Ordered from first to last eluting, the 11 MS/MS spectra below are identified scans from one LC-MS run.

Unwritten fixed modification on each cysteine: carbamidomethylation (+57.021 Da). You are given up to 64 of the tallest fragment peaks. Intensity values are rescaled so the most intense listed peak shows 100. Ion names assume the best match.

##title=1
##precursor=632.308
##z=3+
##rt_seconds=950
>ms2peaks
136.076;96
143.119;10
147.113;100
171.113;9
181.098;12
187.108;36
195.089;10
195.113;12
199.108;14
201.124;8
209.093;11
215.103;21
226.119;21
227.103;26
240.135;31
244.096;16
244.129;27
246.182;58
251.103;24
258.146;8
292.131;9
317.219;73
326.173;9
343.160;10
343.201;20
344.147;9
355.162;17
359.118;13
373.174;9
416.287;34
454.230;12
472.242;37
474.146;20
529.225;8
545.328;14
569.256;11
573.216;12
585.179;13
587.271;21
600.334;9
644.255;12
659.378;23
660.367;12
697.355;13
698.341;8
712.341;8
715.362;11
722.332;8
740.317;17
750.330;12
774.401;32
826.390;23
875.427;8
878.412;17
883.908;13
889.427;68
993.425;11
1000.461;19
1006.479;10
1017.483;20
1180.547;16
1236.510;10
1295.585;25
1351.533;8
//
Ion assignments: y1 at 147.113; Y immonium at 136.076; y3 at 317.219; y8 at 889.427; y2 at 246.182; b4 at 472.242; internal DV-CO at 187.108; y4 at 416.287; y7 at 774.401; internal EK-H2O at 240.135; b2 at 244.129; b2-NH3 at 227.103; y11 at 1295.585; y6 at 659.378; y14(2+) at 826.390; internal DV at 215.103; b2-H2O at 226.119; y9 at 1017.483; internal DDNE at 474.146; b3 at 343.201; y9-NH3 at 1000.461; internal EKD-H2O at 355.162; b12(2+) at 740.317; y10 at 1180.547; y5 at 545.328; internal QDD at 359.118; b6-H2O at 697.355; y15(2+) at 883.908; b4-H2O at 454.230; b6 at 715.362; internal VA-CO at 143.119; b8 at 1006.479; internal NEV at 343.160; b5 at 600.334; b3-NH3 at 326.173; internal EKD at 373.174; internal VA at 171.113; internal DVE at 344.147; internal YQ at 292.131; internal EK at 258.146; b6-NH3 at 698.341; y12(2+) at 712.341
Ranking:
- KDVEKDYQDDNEVAVK, 0.99
Monoisotopic mass: 1893.8956 Da
Matched intensity: 79%
Bond coverage: 15 of 15

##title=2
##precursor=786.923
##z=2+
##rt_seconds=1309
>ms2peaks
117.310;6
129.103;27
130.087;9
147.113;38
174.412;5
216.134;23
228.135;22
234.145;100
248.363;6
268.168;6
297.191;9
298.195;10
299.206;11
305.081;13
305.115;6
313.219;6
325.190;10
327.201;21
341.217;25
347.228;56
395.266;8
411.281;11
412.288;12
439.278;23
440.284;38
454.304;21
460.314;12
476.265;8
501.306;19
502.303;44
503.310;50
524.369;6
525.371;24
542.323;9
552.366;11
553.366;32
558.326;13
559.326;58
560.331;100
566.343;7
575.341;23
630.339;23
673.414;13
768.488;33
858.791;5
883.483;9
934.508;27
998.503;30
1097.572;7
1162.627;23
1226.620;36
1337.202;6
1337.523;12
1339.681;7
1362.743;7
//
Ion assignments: y2 at 234.145; y3 at 347.228; y1 at 147.113; b11 at 1226.620; b9 at 998.503; y1-H2O at 129.103; b9-CH4SO at 934.508; b11-CH4SO at 1162.627; y5 at 575.341; b5 at 630.339; y2-H2O at 216.134; b8 at 883.483; y1-NH3 at 130.087; y4 at 476.265; b13-CH4SO at 1362.743; b5-CH4SO at 566.343; b10 at 1097.572
Ranking:
- RVVM[Oxidation]QPGVDVEISK, 0.99
Monoisotopic mass: 1571.8341 Da
Matched intensity: 39%
Bond coverage: 7 of 13

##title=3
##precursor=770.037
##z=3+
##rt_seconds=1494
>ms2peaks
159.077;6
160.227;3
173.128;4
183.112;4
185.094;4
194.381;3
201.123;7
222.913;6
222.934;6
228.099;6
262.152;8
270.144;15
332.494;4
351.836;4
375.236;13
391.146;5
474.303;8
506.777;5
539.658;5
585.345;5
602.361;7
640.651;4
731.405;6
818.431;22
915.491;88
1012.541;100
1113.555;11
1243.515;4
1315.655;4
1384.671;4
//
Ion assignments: y9 at 1012.541; y8 at 915.491; y7 at 818.431; b3-H2O at 270.144; y3 at 375.236; y4 at 474.303; y2 at 262.152; b2 at 201.123; y5 at 602.361; internal SA at 159.077; y6 at 731.405; y9(2+) at 506.777; internal TSSD at 391.146; y12 at 1315.655; y13-H2O at 1384.671; a2 at 173.128; b2-H2O at 183.112; internal PS at 185.094
Ranking:
- LSSASASNSTSSDTPPSEQVLSR, 0.90
Monoisotopic mass: 2307.0826 Da
Matched intensity: 84%
Bond coverage: 10 of 22

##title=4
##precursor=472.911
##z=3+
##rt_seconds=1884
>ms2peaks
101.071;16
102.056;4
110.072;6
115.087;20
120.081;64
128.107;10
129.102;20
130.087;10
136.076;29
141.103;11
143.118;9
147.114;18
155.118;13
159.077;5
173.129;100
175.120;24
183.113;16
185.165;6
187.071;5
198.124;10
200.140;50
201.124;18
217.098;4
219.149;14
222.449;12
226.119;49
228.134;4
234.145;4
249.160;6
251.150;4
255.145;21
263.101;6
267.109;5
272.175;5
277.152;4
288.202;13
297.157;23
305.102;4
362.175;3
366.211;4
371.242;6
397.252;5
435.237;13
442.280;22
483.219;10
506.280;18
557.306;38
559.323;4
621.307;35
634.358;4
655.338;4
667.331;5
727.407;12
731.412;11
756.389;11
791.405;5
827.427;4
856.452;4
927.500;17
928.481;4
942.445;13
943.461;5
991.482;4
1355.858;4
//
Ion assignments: a2 at 173.129; y5-CH4SO at 557.306; y5 at 621.307; y1 at 175.120; internal PQA at 297.157; y4-CH4SO at 442.280; b2 at 201.124; y4 at 506.280; b2-H2O at 183.113; Q immonium at 101.071; y2 at 288.202; y3 at 435.237; y7-CH4SO at 727.407; internal PQAEG at 483.219; y3-CH4SO at 371.242; y7 at 791.405; y9 at 991.482; E immonium at 102.056; y8-CH4SO at 856.452
Ranking:
- TVPQAEGLDAM[Oxidation]LR, 0.99
Monoisotopic mass: 1415.7079 Da
Matched intensity: 42%
Bond coverage: 8 of 12

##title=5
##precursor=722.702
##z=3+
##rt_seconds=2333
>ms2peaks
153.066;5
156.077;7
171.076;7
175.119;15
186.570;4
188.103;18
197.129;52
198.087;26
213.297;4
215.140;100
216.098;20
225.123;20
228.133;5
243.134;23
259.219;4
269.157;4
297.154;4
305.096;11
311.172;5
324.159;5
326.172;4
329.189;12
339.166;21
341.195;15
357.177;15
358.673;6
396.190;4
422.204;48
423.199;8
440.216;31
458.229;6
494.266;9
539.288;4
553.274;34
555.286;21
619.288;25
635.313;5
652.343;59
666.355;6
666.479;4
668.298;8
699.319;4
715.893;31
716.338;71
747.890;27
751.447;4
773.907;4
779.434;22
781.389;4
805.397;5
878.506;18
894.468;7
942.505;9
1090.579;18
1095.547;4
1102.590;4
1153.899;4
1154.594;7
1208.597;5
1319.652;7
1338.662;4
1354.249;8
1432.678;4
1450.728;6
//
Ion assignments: a2 at 215.140; y6 at 716.338; y6-CH4SO at 652.343; internal PSRPD at 553.274; b4-H2O at 440.216; y13-CH4SO(2+) at 715.893; y13(2+) at 747.890; internal NT-H2O at 198.087; y5 at 619.288; b2 at 243.134; b3-H2O at 339.166; b10(2+) at 555.286; internal NT at 216.098; b2-H2O at 225.123; y8-CH4SO at 878.506; internal NT-CO at 188.103; y1 at 175.119; b3 at 357.177; internal PSR at 341.195; y8 at 942.505; b12-H2O at 1319.652; y10 at 1154.594; b4 at 458.229; internal PSRPDL at 666.355; y6(2+) at 358.673; b13 at 1450.728; y14(2+) at 805.397; internal LN at 228.133; internal PDL at 326.172; y6-NH3 at 699.319; b5-H2O at 539.288
Ranking:
- ELNTVDPSRPDLLPPEM[Oxidation]AR, 0.99
Monoisotopic mass: 2165.0787 Da
Matched intensity: 69%
Bond coverage: 11 of 18

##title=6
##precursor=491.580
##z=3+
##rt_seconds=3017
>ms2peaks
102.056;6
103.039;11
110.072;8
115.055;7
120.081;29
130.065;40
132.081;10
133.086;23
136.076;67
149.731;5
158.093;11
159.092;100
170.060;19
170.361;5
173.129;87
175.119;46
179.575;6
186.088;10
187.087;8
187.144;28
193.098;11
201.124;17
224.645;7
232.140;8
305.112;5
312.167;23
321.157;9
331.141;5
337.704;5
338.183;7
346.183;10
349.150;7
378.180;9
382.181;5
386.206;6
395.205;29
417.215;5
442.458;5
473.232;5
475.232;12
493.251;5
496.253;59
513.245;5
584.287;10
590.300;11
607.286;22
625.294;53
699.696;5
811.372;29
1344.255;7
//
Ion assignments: W immonium at 159.092; a2 at 173.129; Y immonium at 136.076; y4 at 496.253; y5 at 625.294; y1 at 175.119; y3 at 395.205; y6 at 811.372; y5-H2O at 607.286; b2 at 201.124; y1-NH3 at 158.093; internal QG at 186.088; y2-NH3 at 321.157; y3-NH3 at 378.180; internal QGY at 349.150; y2 at 338.183; b4 at 386.206; E immonium at 102.056
Ranking:
- SLQGYLWETGYR, 0.99
Monoisotopic mass: 1471.7096 Da
Matched intensity: 62%
Bond coverage: 8 of 11

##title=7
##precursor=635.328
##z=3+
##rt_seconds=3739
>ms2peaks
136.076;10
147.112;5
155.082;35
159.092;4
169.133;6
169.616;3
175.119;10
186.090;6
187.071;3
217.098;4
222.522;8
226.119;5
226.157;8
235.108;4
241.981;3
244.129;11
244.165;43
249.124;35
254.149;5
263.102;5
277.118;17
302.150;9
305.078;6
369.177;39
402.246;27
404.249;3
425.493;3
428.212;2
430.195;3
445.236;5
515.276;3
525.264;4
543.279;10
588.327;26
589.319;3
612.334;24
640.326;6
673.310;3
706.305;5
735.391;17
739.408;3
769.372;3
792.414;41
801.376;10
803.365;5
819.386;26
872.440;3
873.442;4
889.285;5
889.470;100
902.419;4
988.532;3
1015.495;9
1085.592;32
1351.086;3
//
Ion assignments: y8 at 889.470; y7 at 792.414; a2 at 249.124; internal PG at 155.082; y10 at 1085.592; y4 at 402.246; y5 at 588.327; b7 at 819.386; b2 at 277.118; y6 at 735.391; internal DK at 244.129; y1 at 175.119; b7-H2O at 801.376; internal PGF at 302.150; b9 at 1015.495; internal VPG at 254.149; b6 at 706.305; y8(2+) at 445.236; W immonium at 159.092; internal EG at 187.071; y9 at 988.532; internal GEDK at 430.195; y8-NH3 at 872.440
Ranking:
- FEGEDKIPVPGFWGGLR, 0.99
Monoisotopic mass: 1902.9628 Da
Matched intensity: 64%
Bond coverage: 10 of 16

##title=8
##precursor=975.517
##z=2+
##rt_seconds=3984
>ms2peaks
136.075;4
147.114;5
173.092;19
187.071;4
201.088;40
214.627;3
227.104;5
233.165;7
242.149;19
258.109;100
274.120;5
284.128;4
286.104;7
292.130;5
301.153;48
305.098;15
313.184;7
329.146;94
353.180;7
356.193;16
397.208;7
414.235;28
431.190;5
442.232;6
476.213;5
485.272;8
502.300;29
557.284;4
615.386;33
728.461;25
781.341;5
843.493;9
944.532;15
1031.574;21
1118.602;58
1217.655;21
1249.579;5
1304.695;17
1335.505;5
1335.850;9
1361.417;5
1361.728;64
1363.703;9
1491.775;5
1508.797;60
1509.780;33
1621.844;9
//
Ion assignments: b3 at 258.109; b4 at 329.146; y13 at 1361.728; y14 at 1508.797; y10 at 1118.602; a4 at 301.153; b2 at 201.088; y5 at 615.386; y4 at 502.300; a5 at 414.235; y6 at 728.461; y9 at 1031.574; y11 at 1217.655; a2 at 173.092; internal QI at 242.149; y12 at 1304.695; internal LNQ at 356.193; y8 at 944.532; y7 at 843.493; y4-NH3 at 485.272; b5 at 442.232; y14-NH3 at 1491.775; y1 at 147.114; internal FGS-H2O at 274.120; internal FGS at 292.130; internal EG at 187.071
Ranking:
- AEGAIFGSVSSTDILNQIK, 0.99
Monoisotopic mass: 1949.0106 Da
Matched intensity: 83%
Bond coverage: 15 of 18

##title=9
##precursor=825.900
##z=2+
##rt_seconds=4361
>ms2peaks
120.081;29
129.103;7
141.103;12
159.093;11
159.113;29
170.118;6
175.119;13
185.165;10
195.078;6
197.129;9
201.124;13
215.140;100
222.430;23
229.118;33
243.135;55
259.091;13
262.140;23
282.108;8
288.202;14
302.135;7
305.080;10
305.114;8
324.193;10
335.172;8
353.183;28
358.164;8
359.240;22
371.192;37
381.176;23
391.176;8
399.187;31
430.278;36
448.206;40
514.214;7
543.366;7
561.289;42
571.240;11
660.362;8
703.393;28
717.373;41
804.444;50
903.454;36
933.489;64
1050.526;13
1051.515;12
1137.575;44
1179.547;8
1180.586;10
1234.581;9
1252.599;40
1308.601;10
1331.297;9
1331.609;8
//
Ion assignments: y8 at 933.489; y7 at 804.444; y10 at 1137.575; y11 at 1252.599; a4 at 371.192; y4 at 430.278; b4 at 399.187; F immonium at 120.081; y6 at 703.393; b4-H2O at 381.176; y3 at 359.240; y2 at 288.202; y1 at 175.119; b6 at 571.240; y11-H2O at 1234.581; b3-H2O at 282.108; y5 at 543.366; b5 at 514.214; internal SVD at 302.135; b2-H2O at 195.078
Ranking:
- [Gln->pyro-Glu]-QTSVDGFETCIAALR, 0.99
Monoisotopic mass: 1649.7719 Da
Matched intensity: 42%
Bond coverage: 11 of 14

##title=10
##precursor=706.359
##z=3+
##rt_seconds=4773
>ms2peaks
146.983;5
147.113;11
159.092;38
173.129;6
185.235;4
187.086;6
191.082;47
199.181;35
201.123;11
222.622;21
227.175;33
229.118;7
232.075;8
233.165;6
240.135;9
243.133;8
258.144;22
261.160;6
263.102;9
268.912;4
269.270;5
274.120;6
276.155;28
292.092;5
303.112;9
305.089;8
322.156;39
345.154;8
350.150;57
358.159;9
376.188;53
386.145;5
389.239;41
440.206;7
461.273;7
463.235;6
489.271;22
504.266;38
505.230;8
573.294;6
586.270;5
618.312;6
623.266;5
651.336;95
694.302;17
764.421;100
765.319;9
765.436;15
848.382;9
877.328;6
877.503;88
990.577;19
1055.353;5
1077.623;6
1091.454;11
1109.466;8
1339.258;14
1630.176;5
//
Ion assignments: y6 at 764.421; y5 at 651.336; y7 at 877.503; b2 at 350.150; internal IFD at 376.188; y3 at 389.239; a2 at 322.156; W immonium at 159.092; y4 at 504.266; internal II-CO at 199.181; internal II at 227.175; y2 at 276.155; internal IIFD at 489.271; y2-H2O at 258.144; y8 at 990.577; b5 at 694.302; y1 at 147.113; internal SI at 201.123; internal CAA at 303.112; internal FD at 263.102; b7-H2O at 848.382; internal DLE at 358.159; internal LE at 243.133; internal FDLE at 505.230; b10-H2O at 1109.466; internal CA at 232.075; internal DL at 229.118; internal IF at 261.160; internal LC at 274.120; internal SI-CO at 173.129; internal IF-CO at 233.165; y9 at 1077.623; b3 at 463.235; b4 at 623.266
Ranking:
- YWLCAATSSSIIIFDLEK, 0.99
Monoisotopic mass: 2116.0551 Da
Matched intensity: 79%
Bond coverage: 13 of 17

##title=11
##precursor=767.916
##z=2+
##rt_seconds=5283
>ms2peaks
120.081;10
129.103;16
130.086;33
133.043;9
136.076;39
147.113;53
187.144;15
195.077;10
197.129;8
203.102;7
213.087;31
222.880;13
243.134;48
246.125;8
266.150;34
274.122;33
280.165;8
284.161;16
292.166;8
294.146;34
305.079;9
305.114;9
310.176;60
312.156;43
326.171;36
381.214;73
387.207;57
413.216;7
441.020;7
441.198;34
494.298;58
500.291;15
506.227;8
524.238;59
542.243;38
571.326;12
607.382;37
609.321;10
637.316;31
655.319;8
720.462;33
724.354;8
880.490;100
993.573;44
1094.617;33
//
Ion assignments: y7 at 880.490; y3 at 381.214; y2 at 310.176; b5-H2O at 524.238; y4 at 494.298; internal ICL at 387.207; y1 at 147.113; internal LE at 243.134; y8 at 993.573; b3 at 312.156; Y immonium at 136.076; b5 at 542.243; y5 at 607.382; b3-H2O at 294.146; b4 at 441.198; y9 at 1094.617; internal IC at 274.122; y1-NH3 at 130.086; y6 at 720.462; b6-H2O at 637.316; y1-H2O at 129.103; a3 at 284.161; internal ICLL at 500.291; C(cam) immonium at 133.043; y2-H2O at 292.166; b6 at 655.319; internal IC-CO at 246.125
Ranking:
- [Gln->pyro-Glu]-QSLETICLLLAYK, 0.99
Monoisotopic mass: 1533.8113 Da
Matched intensity: 81%
Bond coverage: 10 of 12

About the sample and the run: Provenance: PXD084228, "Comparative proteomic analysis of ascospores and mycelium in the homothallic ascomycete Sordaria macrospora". Organism(s): Sordaria macrospora. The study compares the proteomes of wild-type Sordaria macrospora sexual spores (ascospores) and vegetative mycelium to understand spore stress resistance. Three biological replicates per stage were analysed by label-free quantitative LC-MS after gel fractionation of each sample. Conditions of this sample: genotype: wild type; medium: SWG medium. Digested with trypsin. Instrument = Q Exactive HF; fragmentation = HCD.